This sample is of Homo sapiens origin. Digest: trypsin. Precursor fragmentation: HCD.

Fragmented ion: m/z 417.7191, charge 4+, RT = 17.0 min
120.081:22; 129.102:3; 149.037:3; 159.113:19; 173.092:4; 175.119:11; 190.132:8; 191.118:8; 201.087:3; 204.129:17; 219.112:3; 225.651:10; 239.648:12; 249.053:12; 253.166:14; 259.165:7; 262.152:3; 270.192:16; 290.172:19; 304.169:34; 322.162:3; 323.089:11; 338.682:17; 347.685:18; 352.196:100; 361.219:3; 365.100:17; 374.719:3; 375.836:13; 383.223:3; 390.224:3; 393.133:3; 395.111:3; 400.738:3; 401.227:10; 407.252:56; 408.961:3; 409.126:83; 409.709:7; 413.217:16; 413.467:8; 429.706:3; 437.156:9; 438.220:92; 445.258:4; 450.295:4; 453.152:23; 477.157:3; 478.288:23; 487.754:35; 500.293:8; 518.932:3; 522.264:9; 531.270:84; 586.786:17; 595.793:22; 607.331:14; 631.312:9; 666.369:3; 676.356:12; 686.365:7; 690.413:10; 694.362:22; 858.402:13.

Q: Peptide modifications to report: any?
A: No reportable modification.

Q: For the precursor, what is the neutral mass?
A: Mass (neutral) 1666.847 Da, computed as (m/z − 1.00728) × 4.

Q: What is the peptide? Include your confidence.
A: LRHAESVGDGERVSR
Match probability: 99%
Next best: -

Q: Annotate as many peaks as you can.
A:
175.12  y1
262.15  y2
361.22  y3
259.17  y4^2
352.20  y6^2
409.71  y7^2
438.22  y8^2
487.75  y9^2
531.27  y10^2
595.79  y11^2
631.31  y12^2
518.93  y14^3
270.19  b2
407.25  b3
204.13  b3^2
478.29  b4
239.65  b4^2
607.33  b5
304.17  b5^2
694.36  b6
347.69  b6^2
500.29  y4-NH3
686.37  y6-NH3
858.40  y8-NH3
429.71  y8-NH3^2
522.26  y10-H2O^2
586.79  y11-H2O^2
253.17  b2-NH3
390.22  b3-NH3
676.36  b6-H2O
338.68  b6-H2O^2
450.30  a4
666.37  a6
413.22  prec-H2O^4
413.47  prec-NH3^4
173.09  internal AE-CO
201.09  internal AE

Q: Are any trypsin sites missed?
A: 2 left uncut: after R2 and R12.

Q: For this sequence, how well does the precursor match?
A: From the calculated m/z, 417.7198, an error of -1.6 ppm follows.

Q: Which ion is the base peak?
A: The signal at m/z 352.196 is annotated y6^2: the last 6 residues (GERVSR), charge 2+.

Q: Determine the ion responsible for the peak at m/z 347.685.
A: m/z 347.685: b6^2, the first 6 residues (LRHAES), charge 2+.